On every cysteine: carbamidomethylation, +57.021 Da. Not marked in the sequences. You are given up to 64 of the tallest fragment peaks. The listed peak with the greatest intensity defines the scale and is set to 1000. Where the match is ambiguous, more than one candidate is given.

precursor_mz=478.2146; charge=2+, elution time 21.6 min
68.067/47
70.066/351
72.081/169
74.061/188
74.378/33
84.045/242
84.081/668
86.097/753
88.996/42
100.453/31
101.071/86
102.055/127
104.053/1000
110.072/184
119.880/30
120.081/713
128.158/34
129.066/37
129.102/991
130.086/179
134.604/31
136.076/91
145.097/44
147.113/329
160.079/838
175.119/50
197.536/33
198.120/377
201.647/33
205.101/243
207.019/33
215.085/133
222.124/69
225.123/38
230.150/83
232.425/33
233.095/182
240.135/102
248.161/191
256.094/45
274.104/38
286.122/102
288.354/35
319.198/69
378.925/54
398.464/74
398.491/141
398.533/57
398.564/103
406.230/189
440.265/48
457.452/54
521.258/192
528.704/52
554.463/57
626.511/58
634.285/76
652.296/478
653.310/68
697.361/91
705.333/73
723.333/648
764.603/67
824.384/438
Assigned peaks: M immonium (104.053); y1-18 (129.102); K-17 immonium (84.081); y7 (723.333); y6 (652.296); y8 (824.384); y1 (147.113); a2 (205.101); y5 (521.258); y2 (248.161); y4 (406.230); T immonium (74.061); b2 (233.095); y1-17 (130.086); b2-18 (215.085); b3-18 (286.122); y2-18 (230.150); y6-18 (634.285); y3 (319.198); int. DSA-18 (256.094); int. DSA (274.104)
What it could be:
#1 MTAMDSATK	high
Modifications: none | Calculated mass: 954.4151 Da | Precursor mass error: -0.4 ppm | Share of listed intensity explained: 53% | Bond coverage: 8 of 8 | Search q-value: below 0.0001 | Protein: F-ATPase gamma subunit (G4LVB6) | Location: 249-257 | Organism: Schistosoma mansoni | Observed mass: 954.415 Da

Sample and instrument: Source organism: Schistosoma mansoni. Experimental condition: material: esophageal fragment; time: adult, 45 days after mouse infection. The protein sample was treated with trypsin for digestion.